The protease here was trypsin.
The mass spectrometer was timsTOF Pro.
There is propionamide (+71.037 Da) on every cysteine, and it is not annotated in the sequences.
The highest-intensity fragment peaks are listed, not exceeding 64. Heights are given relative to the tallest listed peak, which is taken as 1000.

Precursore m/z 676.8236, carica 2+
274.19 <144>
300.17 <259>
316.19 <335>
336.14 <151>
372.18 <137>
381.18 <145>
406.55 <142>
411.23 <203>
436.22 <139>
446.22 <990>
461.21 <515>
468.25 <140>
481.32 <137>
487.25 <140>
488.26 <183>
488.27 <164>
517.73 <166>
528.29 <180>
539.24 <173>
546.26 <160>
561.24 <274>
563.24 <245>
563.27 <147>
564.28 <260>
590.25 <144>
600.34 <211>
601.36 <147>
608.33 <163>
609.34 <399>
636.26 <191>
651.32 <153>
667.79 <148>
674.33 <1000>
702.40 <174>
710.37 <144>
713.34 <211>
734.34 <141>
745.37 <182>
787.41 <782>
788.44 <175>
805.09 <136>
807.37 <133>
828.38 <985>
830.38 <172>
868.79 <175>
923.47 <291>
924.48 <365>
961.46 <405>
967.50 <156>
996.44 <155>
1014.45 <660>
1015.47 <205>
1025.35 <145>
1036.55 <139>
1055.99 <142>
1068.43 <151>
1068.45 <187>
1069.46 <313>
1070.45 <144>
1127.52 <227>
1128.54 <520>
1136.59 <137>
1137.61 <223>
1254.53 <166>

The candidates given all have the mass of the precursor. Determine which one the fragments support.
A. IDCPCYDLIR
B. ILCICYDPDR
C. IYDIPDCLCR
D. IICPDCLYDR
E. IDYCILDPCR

Option: E; peptide: IDYCILDPCR. For the b and y ions, the match counts are 0 for A, 0 for B, 1 for C, 0 for D and 5 for E.

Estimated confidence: 0.99
Fragment assignments: {"446.22": "y3 +PCR", "561.24": "y4 +D", "674.33": "y5 +L", "787.41": "y6 +I", "961.46": "y7 +C"}